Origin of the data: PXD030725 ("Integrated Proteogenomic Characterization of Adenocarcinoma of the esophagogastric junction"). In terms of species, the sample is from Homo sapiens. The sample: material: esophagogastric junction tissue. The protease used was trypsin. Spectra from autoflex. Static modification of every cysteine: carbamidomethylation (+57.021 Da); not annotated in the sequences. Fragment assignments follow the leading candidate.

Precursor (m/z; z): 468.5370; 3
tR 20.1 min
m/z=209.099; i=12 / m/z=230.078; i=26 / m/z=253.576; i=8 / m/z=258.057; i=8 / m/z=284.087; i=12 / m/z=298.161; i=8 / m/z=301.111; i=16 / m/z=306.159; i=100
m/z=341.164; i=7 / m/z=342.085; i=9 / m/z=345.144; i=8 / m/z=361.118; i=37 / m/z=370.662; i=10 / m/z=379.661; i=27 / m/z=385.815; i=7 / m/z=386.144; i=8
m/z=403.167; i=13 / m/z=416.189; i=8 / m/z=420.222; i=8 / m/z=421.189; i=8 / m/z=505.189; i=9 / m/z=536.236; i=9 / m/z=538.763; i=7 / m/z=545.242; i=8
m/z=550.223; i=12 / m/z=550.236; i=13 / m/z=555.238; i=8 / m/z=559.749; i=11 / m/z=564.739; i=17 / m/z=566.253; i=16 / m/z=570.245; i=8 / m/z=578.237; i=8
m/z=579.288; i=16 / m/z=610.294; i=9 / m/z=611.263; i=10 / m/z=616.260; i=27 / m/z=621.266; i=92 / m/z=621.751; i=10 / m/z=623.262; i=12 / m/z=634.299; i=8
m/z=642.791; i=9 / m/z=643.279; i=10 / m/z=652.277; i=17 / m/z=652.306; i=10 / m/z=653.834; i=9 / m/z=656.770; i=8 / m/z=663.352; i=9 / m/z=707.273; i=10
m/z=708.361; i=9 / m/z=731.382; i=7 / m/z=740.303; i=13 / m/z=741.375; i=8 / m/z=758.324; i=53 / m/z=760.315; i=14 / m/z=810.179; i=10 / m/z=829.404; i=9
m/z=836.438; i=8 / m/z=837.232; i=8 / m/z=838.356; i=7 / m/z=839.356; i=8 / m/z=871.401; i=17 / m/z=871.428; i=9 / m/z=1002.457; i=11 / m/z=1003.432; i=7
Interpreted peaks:
306.16 → y2
421.19 → y3
550.22 → y4
621.27 → y5
758.32 → y6
379.66 → y6++
871.40 → y7
1002.46 → y8
616.26 → y10++
740.30 → y6-H2O
370.66 → y6-H2O++
550.24 → y9-H2O++
643.28 → y11-NH3++
230.08 → internal ND
361.12 → internal NDM
ID: TANDMIHAEN[Deamidated]MR
Est. probability: 99%
Modifications: deamidation on N10
Precursor error: -5.5 ppm
Matched intensity: 49%
Cleavages seen: 8 of 11
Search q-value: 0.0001
Neutral mass: 1402.589 Da
Stretches of unproven order: T1-A2, N3-D4, M11-R12